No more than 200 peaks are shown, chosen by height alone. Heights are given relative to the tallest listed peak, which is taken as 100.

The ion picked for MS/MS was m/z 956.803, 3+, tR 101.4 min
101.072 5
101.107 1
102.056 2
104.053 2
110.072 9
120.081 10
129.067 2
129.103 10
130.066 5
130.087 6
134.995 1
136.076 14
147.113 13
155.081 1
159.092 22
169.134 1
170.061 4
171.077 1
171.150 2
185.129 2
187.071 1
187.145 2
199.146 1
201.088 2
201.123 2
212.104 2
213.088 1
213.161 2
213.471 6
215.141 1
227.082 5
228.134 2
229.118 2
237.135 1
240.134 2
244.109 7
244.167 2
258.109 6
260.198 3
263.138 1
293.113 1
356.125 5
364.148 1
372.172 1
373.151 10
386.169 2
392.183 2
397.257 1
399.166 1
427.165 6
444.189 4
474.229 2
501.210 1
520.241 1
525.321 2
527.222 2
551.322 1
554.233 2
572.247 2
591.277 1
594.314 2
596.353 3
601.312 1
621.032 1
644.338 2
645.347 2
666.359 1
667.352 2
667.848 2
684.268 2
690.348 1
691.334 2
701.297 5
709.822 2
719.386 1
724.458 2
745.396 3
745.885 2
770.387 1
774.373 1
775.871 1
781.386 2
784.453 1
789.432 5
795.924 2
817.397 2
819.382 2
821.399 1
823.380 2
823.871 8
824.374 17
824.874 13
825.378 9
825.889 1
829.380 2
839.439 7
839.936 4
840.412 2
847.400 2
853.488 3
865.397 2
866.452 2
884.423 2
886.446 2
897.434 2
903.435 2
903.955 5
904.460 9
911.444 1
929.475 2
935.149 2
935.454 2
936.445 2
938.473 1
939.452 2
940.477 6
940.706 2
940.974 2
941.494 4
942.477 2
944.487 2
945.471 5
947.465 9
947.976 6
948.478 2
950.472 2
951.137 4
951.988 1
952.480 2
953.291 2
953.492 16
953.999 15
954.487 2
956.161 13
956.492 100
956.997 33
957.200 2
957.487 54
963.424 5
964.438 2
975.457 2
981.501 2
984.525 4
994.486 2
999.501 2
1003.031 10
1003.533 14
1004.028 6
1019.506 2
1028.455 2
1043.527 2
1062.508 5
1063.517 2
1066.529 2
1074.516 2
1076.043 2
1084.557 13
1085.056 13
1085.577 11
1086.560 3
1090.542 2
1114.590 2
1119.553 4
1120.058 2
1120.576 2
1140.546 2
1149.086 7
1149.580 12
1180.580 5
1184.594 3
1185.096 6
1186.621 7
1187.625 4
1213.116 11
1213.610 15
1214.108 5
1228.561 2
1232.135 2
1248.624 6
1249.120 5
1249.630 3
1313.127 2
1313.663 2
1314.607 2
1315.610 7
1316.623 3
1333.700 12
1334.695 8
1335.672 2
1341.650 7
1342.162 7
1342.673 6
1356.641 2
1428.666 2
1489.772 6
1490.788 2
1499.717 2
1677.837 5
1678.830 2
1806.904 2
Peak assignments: 147.113 y1+, 260.198 y2+, 397.257 y3+, 525.321 y5+, 596.353 y6+, 724.458 y7+, 853.488 y8+, 984.525 y9+, 1085.577 y10+, 1186.621 y11+, 1333.700 y12+, 667.352 y12++, 1489.772 y14+, 745.396 y14++, 795.924 y15++, 1677.837 y16+, 839.439 y16++, 1806.904 y17+, 903.955 y17++, 953.492 y18++, 1003.031 y19++, 1084.557 y20++, 1149.086 y21++, 1184.594 y22++, 1213.116 y23++, 1248.624 y24++, 1313.127 y25++, 1341.650 y26++, 244.109 b2+, 373.151 b3+, 444.189 b4+, 501.210 b5+, 572.247 b6+, 701.297 b7+, 963.424 b9+, 1062.508 b10+, 129.103 y1-H2O+, 130.087 y1-NH3+, 944.487 y18-H2O++, 1076.043 y20-NH3++, 1140.546 y21-NH3++, 554.233 b6-H2O+, 951.137 precursor-NH3+++, 101.072 internal-AG-CO, 129.067 internal-AG, 171.150 internal-VV-CO, 187.071 internal-GE, 199.146 internal-VV, 201.088 internal-EA, 201.123 internal-VE-CO, 229.118 internal-VE, 258.109 internal-GEA, 263.138 internal-YV, 293.113 internal-EY, 392.183 internal-EYV, 101.107 immonium K, 102.056 immonium E, 104.053 immonium M, 110.072 immonium H, 120.081 immonium F, 136.076 immonium Y, 159.092 immonium W, 667.848 y12++ iso1, 839.936 y16++ iso1, 904.460 y17++ iso1, 953.999 y18++ iso1, 1003.533 y19++ iso1, 1004.028 y19++ iso2, 1063.517 b10+ iso1, 1085.056 y20++ iso1, 1149.580 y21++ iso1, 1185.096 y22++ iso1, 1187.625 y11+ iso1, 1213.610 y23++ iso1, 1214.108 y23++ iso2, 1249.120 y24++ iso1, 1249.630 y24++ iso2, 1334.695 y12+ iso1, 1342.162 y26++ iso1, 1342.673 y26++ iso2, 1490.788 y14+ iso1, 1678.830 y16+ iso1
Putative IDs:
#1 WGEAGAEYVVESTGVFTTMEKAGAHLK 99%
Modifications: none; Theoretical neutral mass: 2867.3800 Da; Bond coverage: 24 of 26; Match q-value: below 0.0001; Neutral mass: 2867.387 Da; Stretches of unproven order: G14-V15, G23-A24

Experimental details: Species: Mus musculus. Brain regions lysed in SDS; MED FASP digestion with LysC then trypsin without cysteine alkylation; LC-MS/MS on Q Exactive HF; MaxQuant analysis with total protein approach quantification. Sample conditions: strain: C57BL/10J; extract: SDS lysate, MED FASP LysC and trypsin digest. Peptides were produced with trypsin as the protease. Peptides were fragmented with HCD and the spectra were recorded on Q Exactive HF.